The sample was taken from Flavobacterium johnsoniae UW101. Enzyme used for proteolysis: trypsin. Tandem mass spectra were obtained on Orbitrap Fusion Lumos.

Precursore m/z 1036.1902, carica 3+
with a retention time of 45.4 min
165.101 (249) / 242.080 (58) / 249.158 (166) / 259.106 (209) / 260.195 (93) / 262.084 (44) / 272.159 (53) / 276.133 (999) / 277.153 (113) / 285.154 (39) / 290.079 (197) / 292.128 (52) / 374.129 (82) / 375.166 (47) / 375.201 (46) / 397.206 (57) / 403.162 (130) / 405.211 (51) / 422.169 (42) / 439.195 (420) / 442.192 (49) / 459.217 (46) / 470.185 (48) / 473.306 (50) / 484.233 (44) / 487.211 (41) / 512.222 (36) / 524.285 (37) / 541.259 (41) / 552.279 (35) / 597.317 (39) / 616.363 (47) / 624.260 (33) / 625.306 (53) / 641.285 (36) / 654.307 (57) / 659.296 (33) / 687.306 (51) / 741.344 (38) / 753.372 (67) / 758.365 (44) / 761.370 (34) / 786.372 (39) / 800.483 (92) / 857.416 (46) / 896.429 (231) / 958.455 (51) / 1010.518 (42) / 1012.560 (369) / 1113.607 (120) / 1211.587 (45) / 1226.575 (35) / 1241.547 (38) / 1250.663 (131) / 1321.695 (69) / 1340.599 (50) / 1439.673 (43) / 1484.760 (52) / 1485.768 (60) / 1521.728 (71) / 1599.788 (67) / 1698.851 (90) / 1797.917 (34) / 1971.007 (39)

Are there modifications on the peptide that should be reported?
Yes, record methylation on E24.

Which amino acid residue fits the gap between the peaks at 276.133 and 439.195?
It works out to 163.062, which fits tyrosine (Y) (residue mass 163.063).

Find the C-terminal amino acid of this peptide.
The residue is lysine (K).

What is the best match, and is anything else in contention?
FQYIVSDNGITAVVDYAHTPDALE(me)NVLK
Assignment confidence: fairly high

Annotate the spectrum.
249.158	int(YI-CO)
259.106	b(2)-NH3
260.195	y(2)
272.159	int(GIT)
276.133	b(2)
277.153	int(YI)
285.154	int(NGI)
292.128	int(QY)
374.129	int(SDNG)
397.206	int(PDAL)
405.211	int(QYI)
422.169	b(3)-NH3
439.195	b(3)
473.306	y(4)
524.285	a(4)
552.279	b(4)
616.363	y(5)
654.307	int(PDALE(me)N)
800.483	y(7)
1012.560	y(9)
1113.607	y(10)
1250.663	y(11)
1321.695	y(12)
1484.760	y(13)
1485.768	y(13) 13C
1599.788	y(14)
1698.851	y(15)
1797.917	y(16)

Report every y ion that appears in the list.
y2, y4, y5, y7, y9, y10, y11, y12, y13, y14, y15 and y16.

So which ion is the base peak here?
m/z 276.133 is assigned as b(2), that is, the first 2 residues (FQ), charge 1+.

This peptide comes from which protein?
UDP-N-acetylmuramoyl-L-alanyl-D-glutamate--2,6-diaminopimelate ligase (murE, A5FIX9), residues 330 to 357.